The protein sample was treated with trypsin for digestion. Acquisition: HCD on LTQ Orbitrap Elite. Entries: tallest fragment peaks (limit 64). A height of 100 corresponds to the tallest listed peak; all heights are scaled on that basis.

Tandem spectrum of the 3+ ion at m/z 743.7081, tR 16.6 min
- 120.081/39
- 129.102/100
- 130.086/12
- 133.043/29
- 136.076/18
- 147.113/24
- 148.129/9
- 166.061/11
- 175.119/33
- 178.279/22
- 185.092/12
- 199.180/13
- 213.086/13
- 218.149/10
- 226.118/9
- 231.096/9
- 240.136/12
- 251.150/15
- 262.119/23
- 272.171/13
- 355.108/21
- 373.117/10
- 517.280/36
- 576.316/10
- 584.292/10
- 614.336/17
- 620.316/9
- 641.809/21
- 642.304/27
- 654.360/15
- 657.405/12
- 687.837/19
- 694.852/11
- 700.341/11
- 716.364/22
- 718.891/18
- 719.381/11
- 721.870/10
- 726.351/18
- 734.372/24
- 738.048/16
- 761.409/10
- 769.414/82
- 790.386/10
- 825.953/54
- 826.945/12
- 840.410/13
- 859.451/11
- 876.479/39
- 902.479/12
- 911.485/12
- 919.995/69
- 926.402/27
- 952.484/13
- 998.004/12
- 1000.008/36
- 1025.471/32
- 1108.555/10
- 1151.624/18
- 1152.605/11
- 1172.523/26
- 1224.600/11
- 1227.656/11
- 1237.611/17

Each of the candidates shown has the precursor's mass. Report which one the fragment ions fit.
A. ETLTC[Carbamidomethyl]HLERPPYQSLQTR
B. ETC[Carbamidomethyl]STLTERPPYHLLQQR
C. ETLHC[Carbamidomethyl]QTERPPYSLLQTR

Candidate B, ETC[Carbamidomethyl]STLTERPPYHLLQQR.

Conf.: 0.99
Ions assigned: 133.043 -> C(cam) immonium | 136.076 -> Y immonium | 175.119 -> y1 | 213.086 -> b2-H2O | 231.096 -> b2 | 373.117 -> b3-H2O | 576.316 -> y9^2 | 654.360 -> y10^2 | 657.405 -> y5 | 718.891 -> y11^2 | 769.414 -> y12^2 | 825.953 -> y13^2 | 876.479 -> y14^2 | 911.485 -> y15-NH3^2 | 919.995 -> y15^2 | 1000.008 -> y16^2 | 1151.624 -> y9